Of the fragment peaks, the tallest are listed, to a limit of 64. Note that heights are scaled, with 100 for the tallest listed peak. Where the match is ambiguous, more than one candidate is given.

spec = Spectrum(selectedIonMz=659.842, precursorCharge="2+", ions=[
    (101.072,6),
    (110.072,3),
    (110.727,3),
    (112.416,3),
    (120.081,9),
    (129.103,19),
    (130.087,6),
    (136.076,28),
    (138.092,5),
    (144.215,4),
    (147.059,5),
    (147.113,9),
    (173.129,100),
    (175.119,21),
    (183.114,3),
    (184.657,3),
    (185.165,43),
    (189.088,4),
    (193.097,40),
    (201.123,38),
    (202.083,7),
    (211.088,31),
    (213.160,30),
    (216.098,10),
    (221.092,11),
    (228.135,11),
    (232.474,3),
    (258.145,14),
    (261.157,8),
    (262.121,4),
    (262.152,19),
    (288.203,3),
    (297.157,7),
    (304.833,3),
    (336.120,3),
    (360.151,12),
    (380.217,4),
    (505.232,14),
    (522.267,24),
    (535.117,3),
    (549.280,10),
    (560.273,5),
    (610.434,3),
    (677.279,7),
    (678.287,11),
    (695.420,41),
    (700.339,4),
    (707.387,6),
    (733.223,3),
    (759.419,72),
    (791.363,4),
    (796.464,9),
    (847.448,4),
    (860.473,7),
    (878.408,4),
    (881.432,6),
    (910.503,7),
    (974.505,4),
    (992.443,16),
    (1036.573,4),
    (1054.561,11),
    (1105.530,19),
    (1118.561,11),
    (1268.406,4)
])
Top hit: SLGSNTPINM(ox)IR (very high)
Cleavages seen: 8 of 11
Protein match: Small ribosomal subunit protein uS5 (rpsE, P21467)
Assignments: a2 (173.129) | y1 (175.119) | b2-H2O (183.114) | b2 (201.123) | b3 (258.145) | y2 (288.203) | internal-GSNT (360.151) | y6(2+) (380.217) | y9-H2O(2+) (522.267) | y4 (549.280) | b6 (560.273) | y6-CH4SO (695.420) | y6 (759.419) | y7-CH4SO (796.464) | y7 (860.473) | y8 (974.505) | y10-CH4SO (1054.561) | y10 (1118.561)

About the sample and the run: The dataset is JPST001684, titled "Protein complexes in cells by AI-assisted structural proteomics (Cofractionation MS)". organism=Bacillus subtilis subsp. subtilis str. 168. Experimental condition: strain: 168. The proteins were cleaved with trypsin. Instrument = Q Exactive.